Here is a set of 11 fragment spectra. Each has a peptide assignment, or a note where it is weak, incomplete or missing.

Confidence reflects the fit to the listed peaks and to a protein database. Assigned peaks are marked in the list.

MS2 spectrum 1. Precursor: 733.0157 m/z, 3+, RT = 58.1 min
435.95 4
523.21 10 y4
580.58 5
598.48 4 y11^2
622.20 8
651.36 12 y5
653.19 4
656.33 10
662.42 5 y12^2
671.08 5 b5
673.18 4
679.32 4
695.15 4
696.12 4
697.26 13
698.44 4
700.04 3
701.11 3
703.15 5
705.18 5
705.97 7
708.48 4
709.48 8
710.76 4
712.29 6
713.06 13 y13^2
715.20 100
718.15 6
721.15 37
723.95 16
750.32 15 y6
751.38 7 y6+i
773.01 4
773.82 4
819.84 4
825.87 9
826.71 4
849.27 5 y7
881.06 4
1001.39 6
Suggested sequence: EYTC[+45.9877]KVTQGTTSVVQSFNR with an M+3 precursor
Match confidence: 0.99
Other candidates: none in contention
Stretches of unproven order: E1-K5, G9-S12, S16-R19

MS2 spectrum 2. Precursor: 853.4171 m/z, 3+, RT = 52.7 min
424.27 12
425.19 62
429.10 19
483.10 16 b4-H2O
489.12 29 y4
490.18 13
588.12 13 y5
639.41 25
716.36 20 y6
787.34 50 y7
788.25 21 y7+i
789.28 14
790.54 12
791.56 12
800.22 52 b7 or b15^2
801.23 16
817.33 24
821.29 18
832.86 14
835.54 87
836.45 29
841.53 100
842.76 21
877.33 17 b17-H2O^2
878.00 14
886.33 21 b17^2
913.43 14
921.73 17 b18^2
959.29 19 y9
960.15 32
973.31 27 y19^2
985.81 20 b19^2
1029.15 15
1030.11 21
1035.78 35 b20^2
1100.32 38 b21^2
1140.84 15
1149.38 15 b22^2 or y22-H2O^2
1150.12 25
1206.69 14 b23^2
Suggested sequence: ELEELGEKLDEQ[+0.9840]GGATAAQVEVNK
Match confidence: 0.70
Other candidates: none in contention

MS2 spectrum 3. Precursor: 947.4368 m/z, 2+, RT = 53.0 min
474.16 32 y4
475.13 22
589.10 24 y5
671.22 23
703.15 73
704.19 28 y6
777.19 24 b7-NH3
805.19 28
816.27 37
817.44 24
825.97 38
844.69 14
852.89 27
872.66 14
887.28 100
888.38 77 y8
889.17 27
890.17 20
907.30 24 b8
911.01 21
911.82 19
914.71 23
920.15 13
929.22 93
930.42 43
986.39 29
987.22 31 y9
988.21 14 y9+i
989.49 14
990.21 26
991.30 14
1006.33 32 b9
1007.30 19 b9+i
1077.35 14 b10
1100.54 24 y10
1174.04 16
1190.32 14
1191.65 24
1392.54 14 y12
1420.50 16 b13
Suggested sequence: GQNSDYELVAIN[+0.9840]DPETK
Match confidence: 0.90
Other candidates: none in contention
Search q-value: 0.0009
Stretches of unproven order: G1-D5, Y6-E7, P14-K17

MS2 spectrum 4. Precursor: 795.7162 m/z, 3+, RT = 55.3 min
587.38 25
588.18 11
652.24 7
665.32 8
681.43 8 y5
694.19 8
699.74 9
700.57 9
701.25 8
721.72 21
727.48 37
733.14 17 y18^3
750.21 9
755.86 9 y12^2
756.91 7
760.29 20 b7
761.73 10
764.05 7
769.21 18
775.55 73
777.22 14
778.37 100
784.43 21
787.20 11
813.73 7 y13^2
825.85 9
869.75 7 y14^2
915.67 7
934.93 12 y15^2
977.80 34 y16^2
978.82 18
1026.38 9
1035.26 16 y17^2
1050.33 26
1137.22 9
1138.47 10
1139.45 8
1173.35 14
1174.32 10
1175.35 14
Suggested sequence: TSQNSELN[+0.9840]NMQDLVEDYKKK
Match confidence: 0.45
Other candidates: TSQNSELNN[+0.9840]MQDLVEDYKKK, probability 0.10; TSQNSELNNMQ[+0.9840]DLVEDYKKK, probability 0.10; TSQNSELNNMQDLVEDYKKK with an M+1 precursor, probability 0.10

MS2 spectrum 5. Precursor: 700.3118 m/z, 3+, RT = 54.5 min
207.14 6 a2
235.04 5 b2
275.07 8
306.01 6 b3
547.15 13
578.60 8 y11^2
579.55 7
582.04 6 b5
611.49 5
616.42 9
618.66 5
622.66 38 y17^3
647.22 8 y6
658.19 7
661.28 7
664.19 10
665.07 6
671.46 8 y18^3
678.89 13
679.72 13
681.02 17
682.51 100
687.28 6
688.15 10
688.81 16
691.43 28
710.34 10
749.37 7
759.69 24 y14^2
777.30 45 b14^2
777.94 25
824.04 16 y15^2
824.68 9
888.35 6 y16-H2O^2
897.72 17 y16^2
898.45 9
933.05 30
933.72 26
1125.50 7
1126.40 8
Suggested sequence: SFAM[+15.9949]EVC[+45.9877]LTGN[+0.9840]HVTAQEAK
Match confidence: 0.60
Other candidates: SFAM[+15.9949]EVC[+45.9877]LTGNHVTAQ[+0.9840]EAK, probability 0.20

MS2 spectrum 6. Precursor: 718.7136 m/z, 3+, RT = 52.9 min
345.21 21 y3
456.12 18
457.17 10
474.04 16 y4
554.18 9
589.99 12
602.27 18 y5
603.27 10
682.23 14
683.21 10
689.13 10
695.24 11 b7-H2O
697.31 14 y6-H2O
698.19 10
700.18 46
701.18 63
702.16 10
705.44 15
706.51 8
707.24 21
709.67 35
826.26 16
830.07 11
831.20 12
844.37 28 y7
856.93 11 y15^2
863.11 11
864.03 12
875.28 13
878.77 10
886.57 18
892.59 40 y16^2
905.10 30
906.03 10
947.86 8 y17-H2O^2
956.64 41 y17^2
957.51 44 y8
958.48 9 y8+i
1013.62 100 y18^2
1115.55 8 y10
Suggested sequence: KLEAGN[+0.9840]VYYSALEIKEPTK
Match confidence: 0.75
Other candidates: none in contention

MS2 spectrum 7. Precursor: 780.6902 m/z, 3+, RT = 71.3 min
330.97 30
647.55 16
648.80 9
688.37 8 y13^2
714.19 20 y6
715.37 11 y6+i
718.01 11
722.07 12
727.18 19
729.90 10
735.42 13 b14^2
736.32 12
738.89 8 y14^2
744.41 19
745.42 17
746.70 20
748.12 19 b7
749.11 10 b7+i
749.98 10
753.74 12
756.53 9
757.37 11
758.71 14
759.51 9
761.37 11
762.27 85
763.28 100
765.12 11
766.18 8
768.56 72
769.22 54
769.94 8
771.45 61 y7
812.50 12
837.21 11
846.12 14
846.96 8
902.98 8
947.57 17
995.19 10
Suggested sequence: EGC[+45.9877]EAIVDTGTSLM[+15.9949]VGPVDEVR with an M+1 precursor
Match confidence: 0.85
Other candidates: none in contention
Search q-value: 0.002
Stretches of unproven order: E1-V7, G10-M14, P17-R22

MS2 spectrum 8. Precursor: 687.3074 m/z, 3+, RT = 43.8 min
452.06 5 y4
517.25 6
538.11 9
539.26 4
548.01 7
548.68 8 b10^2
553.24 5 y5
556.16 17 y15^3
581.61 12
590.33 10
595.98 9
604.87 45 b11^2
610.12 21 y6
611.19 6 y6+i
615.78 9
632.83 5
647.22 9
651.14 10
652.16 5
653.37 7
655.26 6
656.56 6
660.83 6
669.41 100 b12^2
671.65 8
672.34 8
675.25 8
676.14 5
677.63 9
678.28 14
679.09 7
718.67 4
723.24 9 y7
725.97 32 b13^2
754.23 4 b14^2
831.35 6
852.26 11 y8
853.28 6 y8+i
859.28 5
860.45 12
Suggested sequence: TGVHHYN[+0.9840]GNNIELGTAC[+45.9877]GR
Match confidence: 0.60
Other candidates: TGVHHYNGN[+0.9840]NIELGTAC[+45.9877]GR, probability 0.10; TGVHHYNGNN[+0.9840]IELGTAC[+45.9877]GR, probability 0.05

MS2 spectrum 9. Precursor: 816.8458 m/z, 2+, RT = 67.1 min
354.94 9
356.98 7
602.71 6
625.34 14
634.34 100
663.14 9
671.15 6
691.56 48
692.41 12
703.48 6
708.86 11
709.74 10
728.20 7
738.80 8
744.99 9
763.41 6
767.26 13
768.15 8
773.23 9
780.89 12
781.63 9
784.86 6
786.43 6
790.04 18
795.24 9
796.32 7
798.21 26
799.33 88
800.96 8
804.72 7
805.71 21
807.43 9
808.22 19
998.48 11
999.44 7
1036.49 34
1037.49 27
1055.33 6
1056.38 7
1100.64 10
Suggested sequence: no confident match

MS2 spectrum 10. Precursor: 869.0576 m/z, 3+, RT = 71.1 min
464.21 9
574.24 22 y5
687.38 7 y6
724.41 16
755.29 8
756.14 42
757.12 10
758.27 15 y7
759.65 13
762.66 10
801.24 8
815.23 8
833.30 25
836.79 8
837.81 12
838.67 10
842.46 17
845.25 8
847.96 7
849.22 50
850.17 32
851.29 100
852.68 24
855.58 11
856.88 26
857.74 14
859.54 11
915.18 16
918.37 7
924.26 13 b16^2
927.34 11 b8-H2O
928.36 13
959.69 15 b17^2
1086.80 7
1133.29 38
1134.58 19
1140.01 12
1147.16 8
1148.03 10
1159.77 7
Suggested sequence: TALAYEC[+45.9877]FQDQDNSTLALPSDQK with an M+1 precursor
Match confidence: 0.55
Other candidates: none in contention

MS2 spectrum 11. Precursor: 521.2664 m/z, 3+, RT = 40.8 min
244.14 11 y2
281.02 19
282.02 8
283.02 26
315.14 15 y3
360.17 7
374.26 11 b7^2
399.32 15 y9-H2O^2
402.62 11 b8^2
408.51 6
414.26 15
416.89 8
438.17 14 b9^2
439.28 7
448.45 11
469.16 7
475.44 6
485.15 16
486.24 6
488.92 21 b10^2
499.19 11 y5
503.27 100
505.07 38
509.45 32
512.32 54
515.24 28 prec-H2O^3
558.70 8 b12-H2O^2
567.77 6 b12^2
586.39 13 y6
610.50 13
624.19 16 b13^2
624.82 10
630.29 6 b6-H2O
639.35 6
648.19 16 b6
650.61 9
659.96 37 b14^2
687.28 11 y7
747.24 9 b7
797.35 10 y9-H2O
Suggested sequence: RC[+45.9877]VGGEVGATSALAPK
Match confidence: 0.99
Other candidates: none in contention
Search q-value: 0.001
Stretches of unproven order: R1-E6, P15-K16

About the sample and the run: Species listed for the study: Caenorhabditis elegans and Homo sapiens. Experimental condition: material: whole worms; genotype: HA::PAQR-2 (endogenous tag); extract: anti-HA immunoprecipitate; method: Orbitrap Fusion, CID ion trap. Enzymatic digestion was performed using trypsin. Fragmentation mode: CID. Low-resolution MS/MS; allow 0.5 m/z on fragment masses.